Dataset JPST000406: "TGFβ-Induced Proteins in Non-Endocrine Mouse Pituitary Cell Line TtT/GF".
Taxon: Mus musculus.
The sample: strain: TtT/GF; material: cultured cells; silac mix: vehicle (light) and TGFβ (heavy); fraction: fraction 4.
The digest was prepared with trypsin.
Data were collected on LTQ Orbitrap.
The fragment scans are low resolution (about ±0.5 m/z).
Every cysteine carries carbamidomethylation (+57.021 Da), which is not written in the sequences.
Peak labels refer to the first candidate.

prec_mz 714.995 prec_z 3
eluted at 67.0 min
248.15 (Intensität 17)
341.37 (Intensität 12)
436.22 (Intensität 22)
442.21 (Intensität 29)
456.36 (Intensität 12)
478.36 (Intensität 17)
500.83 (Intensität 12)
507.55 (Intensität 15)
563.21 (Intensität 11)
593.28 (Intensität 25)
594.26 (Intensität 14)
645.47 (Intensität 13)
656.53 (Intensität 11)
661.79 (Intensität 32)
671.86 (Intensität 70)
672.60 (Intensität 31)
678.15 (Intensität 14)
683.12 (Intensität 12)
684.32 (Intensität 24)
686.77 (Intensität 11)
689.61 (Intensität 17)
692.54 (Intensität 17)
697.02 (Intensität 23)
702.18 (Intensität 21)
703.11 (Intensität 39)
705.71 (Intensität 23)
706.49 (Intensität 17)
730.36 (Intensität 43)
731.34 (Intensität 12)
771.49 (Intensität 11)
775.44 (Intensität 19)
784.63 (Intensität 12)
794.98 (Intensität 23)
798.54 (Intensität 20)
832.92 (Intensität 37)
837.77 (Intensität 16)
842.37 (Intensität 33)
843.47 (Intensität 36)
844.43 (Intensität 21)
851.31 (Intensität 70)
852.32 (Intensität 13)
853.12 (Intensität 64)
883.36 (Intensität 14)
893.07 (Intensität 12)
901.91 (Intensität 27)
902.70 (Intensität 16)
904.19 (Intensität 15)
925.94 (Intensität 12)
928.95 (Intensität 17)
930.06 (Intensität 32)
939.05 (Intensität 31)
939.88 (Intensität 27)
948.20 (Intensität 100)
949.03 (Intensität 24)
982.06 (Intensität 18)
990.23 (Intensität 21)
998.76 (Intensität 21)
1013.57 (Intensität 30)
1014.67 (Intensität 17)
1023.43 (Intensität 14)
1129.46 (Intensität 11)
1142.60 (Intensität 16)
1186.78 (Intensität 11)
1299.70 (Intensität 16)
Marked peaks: 341.37 -> y2, 442.21 -> y3, 656.53 -> y5, 771.49 -> y6, 784.63 -> y12++, 939.05 -> y15++, 563.21 -> b9++, 686.77 -> b11++, 794.98 -> b13++, 851.31 -> b14++, 901.91 -> b15++, 982.06 -> b16++, 842.37 -> b14-H2O++, 893.07 -> b15-H2O++
Leading candidate: HEPLVLFCESCDTLTCR[+6.0201]
Probability: 99%
PTMs: a heavy SILAC label on R17
Calculated monoisotopic mass: 2141.9640 Da
Explained intensity: 21%
Bond coverage: 9 of 16
Protein: Transcription intermediary factor 1-beta (Trim28, Q62318)
Taxon: Mus musculus
Order not shown by the fragments: H1-E2, P3-V5, L6-E9, S10-C11